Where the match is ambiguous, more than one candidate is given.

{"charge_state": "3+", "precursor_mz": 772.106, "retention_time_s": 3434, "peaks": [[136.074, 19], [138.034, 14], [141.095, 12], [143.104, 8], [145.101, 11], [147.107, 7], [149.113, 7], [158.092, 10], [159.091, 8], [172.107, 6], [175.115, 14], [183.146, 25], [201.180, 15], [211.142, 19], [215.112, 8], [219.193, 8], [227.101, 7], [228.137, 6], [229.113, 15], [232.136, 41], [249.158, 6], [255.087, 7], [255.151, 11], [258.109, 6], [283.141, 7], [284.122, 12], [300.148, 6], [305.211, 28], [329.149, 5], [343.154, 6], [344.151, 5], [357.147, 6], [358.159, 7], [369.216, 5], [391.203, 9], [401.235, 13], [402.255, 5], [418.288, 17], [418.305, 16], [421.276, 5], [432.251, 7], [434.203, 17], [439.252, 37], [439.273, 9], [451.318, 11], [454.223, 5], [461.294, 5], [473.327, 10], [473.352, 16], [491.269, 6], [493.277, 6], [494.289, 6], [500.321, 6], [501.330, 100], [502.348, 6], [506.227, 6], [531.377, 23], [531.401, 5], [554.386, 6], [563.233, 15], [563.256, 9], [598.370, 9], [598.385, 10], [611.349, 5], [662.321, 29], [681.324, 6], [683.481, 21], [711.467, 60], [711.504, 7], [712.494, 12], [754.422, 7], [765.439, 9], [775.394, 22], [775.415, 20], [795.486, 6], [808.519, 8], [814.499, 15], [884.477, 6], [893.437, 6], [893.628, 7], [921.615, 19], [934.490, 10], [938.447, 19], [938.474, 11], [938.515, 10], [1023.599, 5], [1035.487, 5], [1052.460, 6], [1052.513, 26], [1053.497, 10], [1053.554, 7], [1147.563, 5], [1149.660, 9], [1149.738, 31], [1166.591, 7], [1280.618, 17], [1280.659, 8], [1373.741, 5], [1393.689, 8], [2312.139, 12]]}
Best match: (+304.21)-PVPIPLIDINYLVESDGR
Confidence in the match: 0.99
Modified residues: an iTRAQ 8-plex tag on the N-terminus; Elemental formula: C99[13C]7H172N25[15N]O31; Bonds covered: 14 of 17; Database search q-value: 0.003; Order taken from the database: P1-V2, S15-D16, G17-R18
Peaks accounted for:
y2+ +GR: 232.136
y4+ +SD: 434.203
y5+ +E: 563.233
y6+ +V: 662.321
y7+ +L: 775.394
y8+ +Y: 938.447
y9+ +N: 1052.513
y11+ +DI: 1280.618
y12+ +I: 1393.689
b2+ +(+304.21)-PV: 501.330
b3+ +P: 598.385
b4+ +I: 711.467
b5+ +P: 808.519
b6+ +L: 921.615
b8+ +ID: 1149.738
y1-NH3+: 158.092
y2-NH3+: 215.112
y9-NH3+: 1035.487
y10-H2O+: 1147.563
PLID internal: 439.252
DINY internal: 506.227
imm Y: 136.074
whole tag: 305.211

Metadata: The material is from Arachis hypogaea. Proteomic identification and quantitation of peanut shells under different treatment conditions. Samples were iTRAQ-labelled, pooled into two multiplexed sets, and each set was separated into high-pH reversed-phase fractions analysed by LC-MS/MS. Proteolysis: trypsin. Spectra were acquired on TripleTOF 5600.